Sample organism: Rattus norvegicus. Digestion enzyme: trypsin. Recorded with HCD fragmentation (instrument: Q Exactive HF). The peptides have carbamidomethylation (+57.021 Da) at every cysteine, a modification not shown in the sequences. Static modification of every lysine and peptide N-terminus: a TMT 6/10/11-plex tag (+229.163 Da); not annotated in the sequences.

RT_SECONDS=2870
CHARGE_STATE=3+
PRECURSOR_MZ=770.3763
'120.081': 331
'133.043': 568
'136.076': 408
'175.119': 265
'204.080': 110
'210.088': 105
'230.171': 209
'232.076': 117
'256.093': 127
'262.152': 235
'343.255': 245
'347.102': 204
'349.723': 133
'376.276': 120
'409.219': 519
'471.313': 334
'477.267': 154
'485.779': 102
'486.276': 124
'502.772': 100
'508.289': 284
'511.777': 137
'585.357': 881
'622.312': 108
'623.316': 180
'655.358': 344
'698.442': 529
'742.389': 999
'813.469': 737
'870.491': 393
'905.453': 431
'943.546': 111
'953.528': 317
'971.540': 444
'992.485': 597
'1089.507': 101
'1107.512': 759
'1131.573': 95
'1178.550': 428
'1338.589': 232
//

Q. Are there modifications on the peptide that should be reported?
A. None.

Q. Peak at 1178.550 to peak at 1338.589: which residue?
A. For a gap of 160.039, the match is cysteine (C) with carbamidomethylation, with residue mass 160.031.

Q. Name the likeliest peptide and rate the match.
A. LQNLDGTCADSYSFVFSR
Reliability: 99%

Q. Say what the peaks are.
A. imm(F) = 120.081; imm(C(cam)) = 133.043; imm(Y) = 136.076; y1 = 175.119; CA-CO internal = 204.080; cleaved tag = 230.171; CA internal = 232.076; y2 = 262.152; b1 = 343.255; CAD internal = 347.102; y3 = 409.219; b2 = 471.313; y4 = 508.289; b3 = 585.357; y5 = 655.358; b4 = 698.442; y6 = 742.389; b5 = 813.469; b6 = 870.491; y7 = 905.453; a7 = 943.546; b7-H2O = 953.528; b7 = 971.540; y8 = 992.485; y9-H2O = 1089.507; y9 = 1107.512; b8 = 1131.573; y10 = 1178.550; y11 = 1338.589